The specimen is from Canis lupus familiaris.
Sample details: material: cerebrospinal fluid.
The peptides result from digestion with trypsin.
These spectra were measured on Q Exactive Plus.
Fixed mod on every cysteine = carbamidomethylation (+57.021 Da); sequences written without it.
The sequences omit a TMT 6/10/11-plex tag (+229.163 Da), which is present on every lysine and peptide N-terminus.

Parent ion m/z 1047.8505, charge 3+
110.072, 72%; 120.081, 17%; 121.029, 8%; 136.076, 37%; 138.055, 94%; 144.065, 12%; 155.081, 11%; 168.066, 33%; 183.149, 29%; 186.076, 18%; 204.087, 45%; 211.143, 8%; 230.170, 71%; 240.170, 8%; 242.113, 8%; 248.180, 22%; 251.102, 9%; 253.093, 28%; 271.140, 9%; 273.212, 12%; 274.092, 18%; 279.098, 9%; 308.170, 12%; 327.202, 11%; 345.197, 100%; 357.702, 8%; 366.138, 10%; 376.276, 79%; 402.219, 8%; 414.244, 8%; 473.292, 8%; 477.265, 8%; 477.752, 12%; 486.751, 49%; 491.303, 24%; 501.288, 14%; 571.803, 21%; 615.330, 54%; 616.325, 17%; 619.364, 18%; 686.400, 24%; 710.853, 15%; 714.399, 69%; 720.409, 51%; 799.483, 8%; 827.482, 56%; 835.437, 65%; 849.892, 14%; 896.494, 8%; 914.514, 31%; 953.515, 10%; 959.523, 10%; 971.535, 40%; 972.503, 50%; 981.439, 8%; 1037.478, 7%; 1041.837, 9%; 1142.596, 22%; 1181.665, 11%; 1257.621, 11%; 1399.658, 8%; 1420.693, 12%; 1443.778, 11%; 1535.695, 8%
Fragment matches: 110.072 (imm H); 120.081 (imm F); 136.076 (imm Y); 155.081 (internal-GP); 183.149 (internal-PI-CO); 211.143 (internal-PI); 230.170 (whole tag); 242.113 (internal-SGP); 251.102 (internal-DY-CO); 253.093 (internal-HD); 271.140 (internal-GVN); 279.098 (internal-DY); 308.170 (internal-GLH); 327.202 (internal-NVI); 345.197 (b1); 376.276 (y1); 402.219 (b2); 473.292 (a3); 486.751 (y6++); 491.303 (y2); 501.288 (b3); 571.803 (y8++); 615.330 (b4); 619.364 (y3); 686.400 (a5); 710.853 (y10++); 714.399 (b5); 720.409 (y4); 799.483 (a6); 827.482 (b6); 835.437 (y5); 849.892 (y12++); 914.514 (b7); 971.535 (b8); 972.503 (y6); 1037.478 (y15++); 1142.596 (y8); 1181.665 (b10); 1257.621 (y9); 1420.693 (y10); 1443.778 (b12)
ID: N[+0.9840]GVNVISGPIFDYDYDGLHDTQDK (firm, 99%)
Formula: C134[13C]8H211N31[15N]2O47; Precursor error: -1.5 ppm; Intensity explained: 75%; Bond coverage: 20 of 23; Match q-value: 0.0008; From protein: Autotaxin (ENPP2, A0A8C0YTW1); Protein's organism: Canis lupus; Order not fixed by the main ion series: F11-D12, Y13-D14, G17-L18